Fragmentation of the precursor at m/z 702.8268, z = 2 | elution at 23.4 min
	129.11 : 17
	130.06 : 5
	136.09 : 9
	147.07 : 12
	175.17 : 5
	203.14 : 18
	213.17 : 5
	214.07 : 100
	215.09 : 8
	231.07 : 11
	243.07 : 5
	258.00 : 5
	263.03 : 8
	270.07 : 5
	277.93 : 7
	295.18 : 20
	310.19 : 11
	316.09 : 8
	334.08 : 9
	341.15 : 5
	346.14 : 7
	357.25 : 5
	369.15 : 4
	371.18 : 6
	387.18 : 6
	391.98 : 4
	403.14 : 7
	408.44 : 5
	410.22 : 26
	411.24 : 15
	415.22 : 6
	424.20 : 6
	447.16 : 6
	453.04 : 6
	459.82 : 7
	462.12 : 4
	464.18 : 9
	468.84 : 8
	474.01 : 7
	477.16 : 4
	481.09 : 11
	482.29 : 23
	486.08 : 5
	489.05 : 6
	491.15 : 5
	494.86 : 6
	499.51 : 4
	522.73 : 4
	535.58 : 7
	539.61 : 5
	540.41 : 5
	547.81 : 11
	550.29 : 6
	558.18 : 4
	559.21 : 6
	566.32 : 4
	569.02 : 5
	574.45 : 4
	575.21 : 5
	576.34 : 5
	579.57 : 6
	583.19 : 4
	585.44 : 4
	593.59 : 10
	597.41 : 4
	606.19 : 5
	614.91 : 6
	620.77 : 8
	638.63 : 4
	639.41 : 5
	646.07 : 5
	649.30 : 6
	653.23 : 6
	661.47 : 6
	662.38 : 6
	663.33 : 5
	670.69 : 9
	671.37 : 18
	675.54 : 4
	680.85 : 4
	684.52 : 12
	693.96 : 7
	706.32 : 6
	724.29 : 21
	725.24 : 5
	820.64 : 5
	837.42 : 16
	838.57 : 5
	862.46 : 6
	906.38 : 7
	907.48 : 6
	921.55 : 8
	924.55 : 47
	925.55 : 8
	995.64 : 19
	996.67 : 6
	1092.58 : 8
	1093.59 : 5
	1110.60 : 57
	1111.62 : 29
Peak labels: 147.07 -> y1, 310.19 -> y2, 482.29 -> y4, 724.29 -> y6, 837.42 -> y7, 924.55 -> y8, 995.64 -> y9, 1110.60 -> y10, 295.18 -> b2, 410.22 -> b3, 481.09 -> b4, 129.11 -> y1-H2O, 706.32 -> y6-H2O, 1092.58 -> y10-H2O, 550.29 -> b5-H2O, 464.18 -> y4-H2O or b4-NH3, 136.09 -> Y immonium, 725.24 -> y6 M+1, 838.57 -> y7 M+1, 925.55 -> y8 M+1, 996.67 -> y9 M+1, 1111.62 -> y10 M+1
Candidates:
1. FM(ox)DASINQATYK: 0.99
PTMs: oxidation on M2 | Precursor error: -0.0 ppm | Explained intensity: 38% | Bonds covered: 8 of 11 | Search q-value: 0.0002 | Protein: Extracellular solute-binding protein family 1 (Ccel_1133, B8HZZ0) | Location: 149-160 | Species: Ruminiclostridium cellulolyticum | Precursor neutral mass: 1403.639 Da | Residues the ladder does not order: F1-M2, N7-Q8, A9-T10

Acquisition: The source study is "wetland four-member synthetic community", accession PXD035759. Experimental condition: organism: Ruminiclostridium cellulolyticum + Desulfovibrio vulgaris + Methanospirillum hungatei + Methanosaeta concilii; strain: H10 + Hildenborough + JF-1 + GP6; material: cells (quad-culture cell pellet); medium: modified VM medium with 10 g/L cellulose. Digestion was done with trypsin. Instrument: LTQ Orbitrap Elite; fragmentation: HCD. Low-resolution MS/MS; allow 0.5 m/z on fragment masses.